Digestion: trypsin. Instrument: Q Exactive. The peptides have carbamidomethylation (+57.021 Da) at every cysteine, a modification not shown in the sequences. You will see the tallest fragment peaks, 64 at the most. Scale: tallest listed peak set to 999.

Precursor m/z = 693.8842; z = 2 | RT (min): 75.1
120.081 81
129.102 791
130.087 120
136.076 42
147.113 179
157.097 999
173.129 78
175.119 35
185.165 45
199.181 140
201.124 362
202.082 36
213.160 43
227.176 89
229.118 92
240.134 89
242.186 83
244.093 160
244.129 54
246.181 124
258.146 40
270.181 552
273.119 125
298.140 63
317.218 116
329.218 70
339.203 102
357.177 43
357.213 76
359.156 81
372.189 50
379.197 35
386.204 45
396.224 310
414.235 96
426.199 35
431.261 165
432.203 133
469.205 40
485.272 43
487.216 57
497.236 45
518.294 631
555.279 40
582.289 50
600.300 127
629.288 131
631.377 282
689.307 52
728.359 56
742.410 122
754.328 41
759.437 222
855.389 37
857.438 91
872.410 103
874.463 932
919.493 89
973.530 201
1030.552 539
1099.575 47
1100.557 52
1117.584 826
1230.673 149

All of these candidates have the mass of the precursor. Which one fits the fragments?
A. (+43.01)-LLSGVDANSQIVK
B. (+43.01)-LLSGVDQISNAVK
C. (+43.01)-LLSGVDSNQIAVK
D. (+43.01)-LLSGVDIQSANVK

Select B ((+43.01)-LLSGVDQISNAVK).

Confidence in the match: 85%
Peak identities: a1 (129.102), y1-NH3 (130.087), y1 (147.113), b1 (157.097), internal LS-CO (173.129), internal LS (201.124), internal SN (202.082), internal LSG-H2O (240.134), a2 (242.186), internal DQ (244.093), internal SGV (244.129), y2 (246.181), internal LSG (258.146), b2 (270.181), internal SNA (273.119), y3 (317.218), a3 (329.218), b3-H2O (339.203), internal DQI (357.177), b3 (357.213), internal SGVD (359.156), internal SNAV (372.189), internal ISNA (386.204), b4-H2O (396.224), b4 (414.235), y4 (431.261), y5 (518.294), y6 (631.377), y7-NH3 (742.410), y7 (759.437), y8-NH3 (857.438), y8 (874.463), y9 (973.530), y10 (1030.552), y11-H2O (1099.575), y11-NH3 (1100.557), y11 (1117.584), y12 (1230.673)